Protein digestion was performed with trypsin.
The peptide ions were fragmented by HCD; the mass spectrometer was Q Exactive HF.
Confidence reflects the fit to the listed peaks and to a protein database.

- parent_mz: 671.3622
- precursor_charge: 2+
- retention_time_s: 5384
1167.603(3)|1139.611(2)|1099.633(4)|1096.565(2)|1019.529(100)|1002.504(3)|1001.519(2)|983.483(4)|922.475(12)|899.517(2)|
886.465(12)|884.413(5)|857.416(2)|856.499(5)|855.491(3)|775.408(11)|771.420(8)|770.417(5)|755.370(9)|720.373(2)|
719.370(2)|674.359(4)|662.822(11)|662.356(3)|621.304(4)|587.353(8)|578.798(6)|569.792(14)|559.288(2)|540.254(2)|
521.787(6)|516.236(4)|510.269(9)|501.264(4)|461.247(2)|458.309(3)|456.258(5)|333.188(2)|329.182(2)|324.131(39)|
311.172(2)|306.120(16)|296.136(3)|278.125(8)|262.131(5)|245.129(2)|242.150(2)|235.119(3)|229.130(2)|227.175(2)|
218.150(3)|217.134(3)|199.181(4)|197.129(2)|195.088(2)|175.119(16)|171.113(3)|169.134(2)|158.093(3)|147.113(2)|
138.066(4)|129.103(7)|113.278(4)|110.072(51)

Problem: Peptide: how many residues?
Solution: It contains 12 residues.

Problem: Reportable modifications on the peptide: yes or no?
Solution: Nope.

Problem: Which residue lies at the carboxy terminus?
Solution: Arginine, i.e. R.

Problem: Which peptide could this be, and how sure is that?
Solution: {"VAERPSDEVLAR": "very high"}

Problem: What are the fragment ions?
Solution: y1-17 = 158.093; b2 = 171.113; y1 = 175.119; y2-17 = 229.130; b4 = 456.258; y4 = 458.309; y9^2+ = 521.787; y5 = 587.353; precursor-18^2+ = 662.356; b7 = 755.370; b8 = 884.413; y8 = 886.465; b9 = 983.483; b10 = 1096.565; a11 = 1139.611; b11 = 1167.603

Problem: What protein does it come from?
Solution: Protease Do (degP, A0A0S4KWP4), residues 383 to 394.

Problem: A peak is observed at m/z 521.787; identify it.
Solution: m/z 521.787 = y9^2+; the last 9 residues (RPSDEVLAR), charge 2+.

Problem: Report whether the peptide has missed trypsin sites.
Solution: No missed sites.